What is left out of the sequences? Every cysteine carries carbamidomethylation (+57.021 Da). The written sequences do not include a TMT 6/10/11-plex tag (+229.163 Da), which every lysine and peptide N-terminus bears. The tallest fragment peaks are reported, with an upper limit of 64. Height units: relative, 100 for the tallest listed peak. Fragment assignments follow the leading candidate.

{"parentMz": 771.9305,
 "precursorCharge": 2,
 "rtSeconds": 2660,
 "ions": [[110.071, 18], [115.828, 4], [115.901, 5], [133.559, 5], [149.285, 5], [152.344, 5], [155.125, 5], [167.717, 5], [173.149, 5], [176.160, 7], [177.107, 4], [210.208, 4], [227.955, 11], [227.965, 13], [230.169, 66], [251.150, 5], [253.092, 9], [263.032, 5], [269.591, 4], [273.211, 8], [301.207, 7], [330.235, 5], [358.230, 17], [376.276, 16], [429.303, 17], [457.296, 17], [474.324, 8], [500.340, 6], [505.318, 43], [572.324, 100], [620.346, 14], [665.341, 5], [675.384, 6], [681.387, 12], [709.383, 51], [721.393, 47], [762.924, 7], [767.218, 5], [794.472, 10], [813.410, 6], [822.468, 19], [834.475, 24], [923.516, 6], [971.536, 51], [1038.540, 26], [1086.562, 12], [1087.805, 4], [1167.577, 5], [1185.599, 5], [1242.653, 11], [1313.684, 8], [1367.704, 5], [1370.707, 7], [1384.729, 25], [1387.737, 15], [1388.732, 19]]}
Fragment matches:
110.07,imm. H
230.17,intact tag
251.15,internal HI
253.09,internal DH
273.21,a1
301.21,b1
330.24,a2
358.23,b2
376.28,y1
429.30,a3
457.30,b3
505.32,y2
572.32,b4
620.35,y3
681.39,a5
709.38,b5
721.39,y4
762.92,precursor-H2O^2
794.47,a6
822.47,b6
834.48,y5
923.52,b7
971.54,y6
1038.54,b8
1086.56,y7
1167.58,b9
1242.65,y9
Leading candidate: AGVDHITN(deam)EK
Confidence: 0.99
Runners-up: n/a
Theoretical neutral mass: 1541.8455 Da
Explained intensity: 74%
Backbone bonds with an ion: 9 of 9
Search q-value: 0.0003
Residues the ladder does not order: none

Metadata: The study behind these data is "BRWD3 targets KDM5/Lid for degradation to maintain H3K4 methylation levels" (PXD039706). Organism of origin: Drosophila melanogaster. Sample details: material: embryos; time: 18-24 h after egg laying; extract: anti-HA immunoprecipitation; mixed conditions: BRWD3-HA IP and Oregon-R control IP, 3 replicates each. Protease for the digest: trypsin. The measurements used Orbitrap Fusion as the mass spectrometer and HCD for fragmentation.